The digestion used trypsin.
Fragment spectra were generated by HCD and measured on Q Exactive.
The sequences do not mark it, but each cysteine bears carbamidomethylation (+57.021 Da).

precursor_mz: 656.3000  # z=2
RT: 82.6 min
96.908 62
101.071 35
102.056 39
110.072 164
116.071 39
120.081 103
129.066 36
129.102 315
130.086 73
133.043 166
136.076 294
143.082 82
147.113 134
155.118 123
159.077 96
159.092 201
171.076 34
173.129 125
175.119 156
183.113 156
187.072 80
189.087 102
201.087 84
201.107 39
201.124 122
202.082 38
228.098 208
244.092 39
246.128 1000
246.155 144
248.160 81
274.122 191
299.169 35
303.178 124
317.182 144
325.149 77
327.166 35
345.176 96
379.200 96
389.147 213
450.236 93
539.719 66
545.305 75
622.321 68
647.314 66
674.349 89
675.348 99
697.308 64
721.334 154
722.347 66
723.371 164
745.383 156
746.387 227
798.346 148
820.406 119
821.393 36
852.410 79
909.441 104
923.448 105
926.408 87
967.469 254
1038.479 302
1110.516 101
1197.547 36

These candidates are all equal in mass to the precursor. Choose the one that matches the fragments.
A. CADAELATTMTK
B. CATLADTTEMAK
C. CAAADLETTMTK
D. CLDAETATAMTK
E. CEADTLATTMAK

Option D.

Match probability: 0.99
Peak annotations: y1 at 147.113, y2 at 248.160, y3 at 379.200, y4 at 450.236, y6 at 622.321, y7 at 723.371, y8 at 852.410, y9 at 923.448, y10 at 1038.479, b2 at 274.122, b3 at 389.147, y1-H2O at 129.102, y1-NH3 at 130.086, a1 at 133.043, a2 at 246.128, TATA internal at 345.176, Imm-E at 102.056